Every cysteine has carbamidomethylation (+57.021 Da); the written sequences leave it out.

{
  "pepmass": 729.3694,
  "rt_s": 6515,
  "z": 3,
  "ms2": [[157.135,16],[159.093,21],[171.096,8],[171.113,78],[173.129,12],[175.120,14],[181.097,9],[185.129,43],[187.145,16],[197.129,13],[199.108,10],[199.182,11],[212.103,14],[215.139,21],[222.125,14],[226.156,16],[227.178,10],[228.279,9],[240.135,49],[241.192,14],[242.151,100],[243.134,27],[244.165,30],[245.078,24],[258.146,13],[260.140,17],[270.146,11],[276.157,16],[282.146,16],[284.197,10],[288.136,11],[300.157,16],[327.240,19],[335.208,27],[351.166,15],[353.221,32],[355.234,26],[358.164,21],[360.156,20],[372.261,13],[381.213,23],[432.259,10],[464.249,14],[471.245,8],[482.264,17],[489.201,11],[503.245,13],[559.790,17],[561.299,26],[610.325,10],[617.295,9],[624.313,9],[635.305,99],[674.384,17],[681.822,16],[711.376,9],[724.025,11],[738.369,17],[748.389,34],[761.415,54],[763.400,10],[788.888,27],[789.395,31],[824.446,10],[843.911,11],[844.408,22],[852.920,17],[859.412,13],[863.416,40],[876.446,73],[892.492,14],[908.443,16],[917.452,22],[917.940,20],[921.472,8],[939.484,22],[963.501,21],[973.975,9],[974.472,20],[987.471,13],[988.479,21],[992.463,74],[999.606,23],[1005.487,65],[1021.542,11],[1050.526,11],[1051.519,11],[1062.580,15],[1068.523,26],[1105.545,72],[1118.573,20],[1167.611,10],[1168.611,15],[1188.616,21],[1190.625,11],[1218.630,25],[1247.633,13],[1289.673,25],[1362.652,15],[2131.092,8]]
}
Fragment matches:
  276.157 y2
  432.259 y3
  561.299 y4
  674.384 y5
  761.415 y6
  381.213 y6++
  876.446 y7
  1005.487 y8
  503.245 y8++
  1118.573 y9
  559.790 y9++
  1247.633 y10
  624.313 y10++
  1362.652 y11
  681.822 y11++
  738.369 y12++
  788.888 y13++
  852.920 y14++
  917.452 y15++
  973.975 y16++
  240.135 b2
  353.221 b3
  482.264 b4
  610.325 b5
  711.376 b6
  824.446 b7
  939.484 b8
  1068.523 b9
  258.146 y2-H2O
  859.412 y7-NH3
  987.471 y8-H2O
  843.911 y14-H2O++
  844.408 y14-NH3++
  908.443 y15-H2O++
  222.125 b2-H2O
  335.208 b3-H2O
  464.249 b4-H2O
  921.472 b8-H2O
  1050.526 b9-H2O
  358.164 int(LDE)
  471.245 int(LDEL)
  789.395 y13++ isotope
  974.472 y16++ isotope
Likeliest peptide: (-17.03)-QKLEQTLDELEDSLEREK
Est. probability: 99%
Not ruled out: none
Modifications: cyclisation to pyroglutamate on the N-terminus
Formula: C92H152N24O37
Calculated mass: 2185.0750 Da
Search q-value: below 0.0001
Order not shown by the fragments: Q1-K2, E17-K18

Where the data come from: Sample from Bombyx mori. Recorded for this sample: material: whole animal; time: pupa, day 3 post-pupation; stage: pupa. Proteins were cut into peptides with trypsin. Spectra were recorded on Orbitrap Exploris 480 using HCD fragmentation.